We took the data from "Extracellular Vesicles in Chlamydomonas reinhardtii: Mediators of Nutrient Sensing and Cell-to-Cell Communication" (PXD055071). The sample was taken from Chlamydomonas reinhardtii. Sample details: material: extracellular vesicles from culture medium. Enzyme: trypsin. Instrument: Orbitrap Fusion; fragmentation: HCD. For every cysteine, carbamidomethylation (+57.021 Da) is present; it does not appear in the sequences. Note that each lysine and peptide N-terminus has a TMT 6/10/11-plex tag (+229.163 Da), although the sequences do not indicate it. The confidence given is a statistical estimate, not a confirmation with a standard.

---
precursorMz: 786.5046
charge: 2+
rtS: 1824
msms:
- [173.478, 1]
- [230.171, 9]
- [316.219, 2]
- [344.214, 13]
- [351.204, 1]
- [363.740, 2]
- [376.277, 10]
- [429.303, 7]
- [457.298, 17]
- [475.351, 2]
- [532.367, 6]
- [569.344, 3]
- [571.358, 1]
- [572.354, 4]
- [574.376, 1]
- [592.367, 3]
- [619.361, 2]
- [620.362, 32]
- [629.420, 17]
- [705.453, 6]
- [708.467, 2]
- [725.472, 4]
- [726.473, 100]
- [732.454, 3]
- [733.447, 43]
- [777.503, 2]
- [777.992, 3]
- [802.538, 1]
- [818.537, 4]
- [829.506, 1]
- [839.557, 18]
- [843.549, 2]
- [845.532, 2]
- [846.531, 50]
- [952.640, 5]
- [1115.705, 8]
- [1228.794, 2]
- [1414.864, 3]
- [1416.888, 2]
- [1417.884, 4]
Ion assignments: y1 376.277 | y3 532.367 | y4 629.420 | y5 726.473 | y5(2+) 363.740 | y6 839.557 | y7 952.640 | y8 1115.705 | y9 1228.794 | b1 344.214 | b2 457.298 | b3 620.362 | b4 733.447 | b5 846.531 | b5-NH3 829.506 | a1 316.219 | a2 429.303 | a3 592.367 | a4 705.453 | a5 818.537 | prec-H2O(2+) 777.503 | prec-NH3(2+) 777.992 | internal-PPGV 351.204 | cleaved tag 230.171
Proposed sequence: NIYILPPGVK
Conf.: confident
Error: +6.0 ppm
Matched intensity: 91%
Bonds covered: 8 of 9
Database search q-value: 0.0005
Observed mass: 1570.995 Da